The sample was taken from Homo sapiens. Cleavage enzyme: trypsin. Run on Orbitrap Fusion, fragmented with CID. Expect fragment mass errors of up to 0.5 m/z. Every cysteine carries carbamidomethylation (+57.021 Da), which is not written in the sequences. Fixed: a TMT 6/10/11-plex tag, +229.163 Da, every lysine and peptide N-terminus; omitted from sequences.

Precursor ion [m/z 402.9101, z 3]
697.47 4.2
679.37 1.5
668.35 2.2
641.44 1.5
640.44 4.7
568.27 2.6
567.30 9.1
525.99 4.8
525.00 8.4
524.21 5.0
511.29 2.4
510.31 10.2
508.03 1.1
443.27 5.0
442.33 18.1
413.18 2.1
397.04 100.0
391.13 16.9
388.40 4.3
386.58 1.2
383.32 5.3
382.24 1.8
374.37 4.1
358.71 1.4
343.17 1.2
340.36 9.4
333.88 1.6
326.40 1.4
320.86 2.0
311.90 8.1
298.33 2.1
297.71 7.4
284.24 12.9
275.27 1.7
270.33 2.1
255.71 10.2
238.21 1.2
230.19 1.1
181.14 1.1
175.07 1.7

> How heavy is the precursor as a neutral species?
Computed: 1205.708 Da. Method: (m/z − 1.00728) × 3.

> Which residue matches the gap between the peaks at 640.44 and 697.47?
Taking the difference yields 57.03, in agreement with glycine (G), residue mass 57.02.

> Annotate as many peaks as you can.
* 397.04 = parent-H2O^3+
* 442.33 = b2
* 284.24 = y5^2+
* 255.71 = y4^2+
* 510.31 = y4
* 340.36 = b5-H2O^2+
* 567.30 = y5
* 311.90 = b4-H2O^2+
* 383.32 = y7^2+
* 443.27 = b2 iso1
* 640.44 = b4
* 697.47 = b5
* 374.37 = y7-H2O^2+
* 568.27 = y5 iso1
* 668.35 = y6
* 413.18 = y3
* 641.44 = b4 iso1

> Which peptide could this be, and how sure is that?
LVPTGPTHR (0.99)

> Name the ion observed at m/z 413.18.
The annotation at m/z 413.18 is y3, which stands for the last 3 residues (THR), charge 1+.

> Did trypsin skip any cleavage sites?
It has none.

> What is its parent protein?
Palmitoyltransferase ZDHHC5 (ZDHHC5, Q9C0B5), residues 518 to 526.